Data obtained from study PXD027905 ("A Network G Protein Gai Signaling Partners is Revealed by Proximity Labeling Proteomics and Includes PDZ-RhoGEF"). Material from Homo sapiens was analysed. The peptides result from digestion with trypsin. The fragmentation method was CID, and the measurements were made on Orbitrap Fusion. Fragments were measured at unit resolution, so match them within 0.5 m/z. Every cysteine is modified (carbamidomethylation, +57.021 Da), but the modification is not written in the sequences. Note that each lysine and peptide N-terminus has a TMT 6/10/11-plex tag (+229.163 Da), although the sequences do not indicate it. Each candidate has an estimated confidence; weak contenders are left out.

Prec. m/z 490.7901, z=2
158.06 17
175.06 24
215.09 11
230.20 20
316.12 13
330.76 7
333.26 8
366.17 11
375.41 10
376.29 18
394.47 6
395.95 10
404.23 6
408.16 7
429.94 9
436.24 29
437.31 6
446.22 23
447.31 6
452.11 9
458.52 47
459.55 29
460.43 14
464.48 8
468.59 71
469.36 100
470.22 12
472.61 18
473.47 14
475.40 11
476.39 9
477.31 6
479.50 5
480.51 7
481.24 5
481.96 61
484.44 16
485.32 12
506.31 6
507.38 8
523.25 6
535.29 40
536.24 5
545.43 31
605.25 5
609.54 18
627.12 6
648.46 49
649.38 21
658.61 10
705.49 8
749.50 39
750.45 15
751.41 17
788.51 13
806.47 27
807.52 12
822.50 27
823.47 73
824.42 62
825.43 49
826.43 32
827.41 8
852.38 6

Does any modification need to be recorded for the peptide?
None.

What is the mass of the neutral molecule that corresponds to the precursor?
By the relation M = (m/z − 1.00728) × 2, M is 979.566 Da.

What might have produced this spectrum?
SAFLTGR
Posterior probability: 85%
Not ruled out: none found

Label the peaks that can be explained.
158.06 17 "y1-NH3+"
175.06 24 "y1+"
215.09 11 "y2-NH3+"
230.20 20 "n/a"
316.12 13 "y3-NH3+"
330.76 7 "n/a"
333.26 8 "y3+"
366.17 11 "n/a"
375.41 10 "n/a"
376.29 18 "n/a"
394.47 6 "n/a"
395.95 10 "n/a"
404.23 6 "n/a"
408.16 7 "n/a"
429.94 9 "n/a"
436.24 29 "n/a"
437.31 6 "n/a"
446.22 23 "y4+"
447.31 6 "y4+ 13C"
452.11 9 "n/a"
458.52 47 "n/a"
459.55 29 "n/a"
460.43 14 "n/a"
464.48 8 "n/a"
468.59 71 "n/a"
469.36 100 "n/a"
470.22 12 "n/a"
472.61 18 "n/a"
473.47 14 "n/a"
475.40 11 "n/a"
476.39 9 "n/a"
477.31 6 "n/a"
479.50 5 "n/a"
480.51 7 "n/a"
481.24 5 "n/a"
481.96 61 "precursor-H2O++"
484.44 16 "n/a"
485.32 12 "n/a"
506.31 6 "n/a"
507.38 8 "a3+"
523.25 6 "n/a"
535.29 40 "b3+"
536.24 5 "b3+ 13C"
545.43 31 "n/a"
605.25 5 "n/a"
609.54 18 "n/a"
627.12 6 "n/a"
648.46 49 "b4+"
649.38 21 "b4+ 13C"
658.61 10 "n/a"
705.49 8 "n/a"
749.50 39 "b5+"
750.45 15 "b5+ 13C"
751.41 17 "n/a"
788.51 13 "b6-H2O+"
806.47 27 "b6+"
807.52 12 "b6+ 13C"
822.50 27 "n/a"
823.47 73 "n/a"
824.42 62 "n/a"
825.43 49 "n/a"
826.43 32 "n/a"
827.41 8 "n/a"
852.38 6 "n/a"

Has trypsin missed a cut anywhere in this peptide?
None present.

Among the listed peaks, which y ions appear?
y1, y3 and y4.